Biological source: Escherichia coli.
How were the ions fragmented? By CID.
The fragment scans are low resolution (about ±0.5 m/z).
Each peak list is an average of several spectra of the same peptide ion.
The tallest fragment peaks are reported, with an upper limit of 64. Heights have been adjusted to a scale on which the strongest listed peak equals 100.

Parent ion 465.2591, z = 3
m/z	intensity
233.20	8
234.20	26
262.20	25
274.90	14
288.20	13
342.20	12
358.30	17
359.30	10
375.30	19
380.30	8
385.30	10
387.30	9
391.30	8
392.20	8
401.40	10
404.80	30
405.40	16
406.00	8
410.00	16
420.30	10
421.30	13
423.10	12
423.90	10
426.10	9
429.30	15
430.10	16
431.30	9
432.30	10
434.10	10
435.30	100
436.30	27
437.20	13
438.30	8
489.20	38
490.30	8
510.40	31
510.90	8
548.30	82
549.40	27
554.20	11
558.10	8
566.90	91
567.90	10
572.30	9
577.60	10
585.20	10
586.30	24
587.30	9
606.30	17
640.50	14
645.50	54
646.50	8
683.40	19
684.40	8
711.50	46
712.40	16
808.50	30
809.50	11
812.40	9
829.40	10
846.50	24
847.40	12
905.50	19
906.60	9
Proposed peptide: NFLNPPYIFLR
Reliability: 0.99
PTMs: none
Molecular formula: C69H100N16O15
Matched intensity: 65%
Residues the ladder does not order: L10-R11
Identified fragments: 288.20 -> y2+, 435.30 -> y3+, 548.30 -> y4+, 274.90 -> y4++, 711.50 -> y5+, 808.50 -> y6+, 404.80 -> y6++, 905.50 -> y7+, 510.40 -> y8++, 566.90 -> y9++, 640.50 -> y10++, 262.20 -> b2+, 375.30 -> b3+, 489.20 -> b4+, 586.30 -> b5+, 683.40 -> b6+, 342.20 -> b6++, 846.50 -> b7+, 234.20 -> a2+, 436.30 -> y3+ isotope, 490.30 -> b4+ isotope, 549.40 -> y4+ isotope, 587.30 -> b5+ isotope, 684.40 -> b6+ isotope, 712.40 -> y5+ isotope, 809.50 -> y6+ isotope, 847.40 -> b7+ isotope, 906.60 -> y7+ isotope